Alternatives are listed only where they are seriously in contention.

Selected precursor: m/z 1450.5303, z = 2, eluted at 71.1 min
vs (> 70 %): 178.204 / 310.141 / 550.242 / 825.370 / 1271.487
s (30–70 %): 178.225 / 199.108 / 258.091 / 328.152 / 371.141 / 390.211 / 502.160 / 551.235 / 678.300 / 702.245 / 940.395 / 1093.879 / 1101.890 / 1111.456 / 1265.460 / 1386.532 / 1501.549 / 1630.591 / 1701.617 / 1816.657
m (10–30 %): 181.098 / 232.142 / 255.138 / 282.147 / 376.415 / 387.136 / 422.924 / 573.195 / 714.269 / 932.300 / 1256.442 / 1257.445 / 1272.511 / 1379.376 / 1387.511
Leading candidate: [-17.0265]-QC[+57.0215]VPTEPC[+57.0215]EDAEDDC[+57.0215]GNDFQC[+57.0215]GTGR (confidence 99%)
PTMs: cyclisation to pyroglutamate on the N-terminus, carbamidomethylation on C2, carbamidomethylation on C8, carbamidomethylation on C15 and carbamidomethylation on C21
Molecular formula: C112H166N34O49S4
Monoisotopic mass: 2899.0426 Da
Precursor error: +1.2 ppm
Share of listed intensity explained: 75%
Backbone bonds with an ion: 15 of 24
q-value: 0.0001
Taxon: Macaca mulatta
Residues the ladder does not order: Q1-V3, P4-E6, P7-E9, G16-N17, G22-T23, G24-R25
Peak annotations:
PT-18 internal	181.098
PT internal	199.108
y2	232.142
PC[+57.0215] internal	258.091
PTE-18 internal	310.141
PTE internal	328.152
b3	371.141
EPC[+57.0215] internal	387.136
y4	390.211
PC[+57.0215]ED internal	502.160
y5	550.242
b5-18	551.235
y6	678.300
PC[+57.0215]EDAE internal	702.245
y7	825.370
y8	940.395
y19(2+)	1101.890
y10	1111.456
y22-18(2+)	1256.442
y22(2+)	1265.460
y11	1271.487
y12	1386.532
y13	1501.549
y14	1630.591
y15	1701.617
y16	1816.657

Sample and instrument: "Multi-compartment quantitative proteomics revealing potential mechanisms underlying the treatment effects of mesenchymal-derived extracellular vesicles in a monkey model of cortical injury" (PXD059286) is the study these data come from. Sample from Macaca mulatta. High Select depletion of abundant plasma proteins, detergent-cocktail extraction, precipitation and on-pellet trypsin digestion (SEPOD); nano-LC on 65 cm CSH C18 column, 180 min gradient, Orbitrap Fusion Lumos DDA, 240k MS1, HCD MS2 in Orbitrap. Sample details: material: depleted plasma; health: cortical injury of primary motor cortex; time: 14 days after injury (before second infusion). For digestion, trypsin was used. The peptide ions were fragmented by HCD; the mass spectrometer was Orbitrap Fusion Lumos.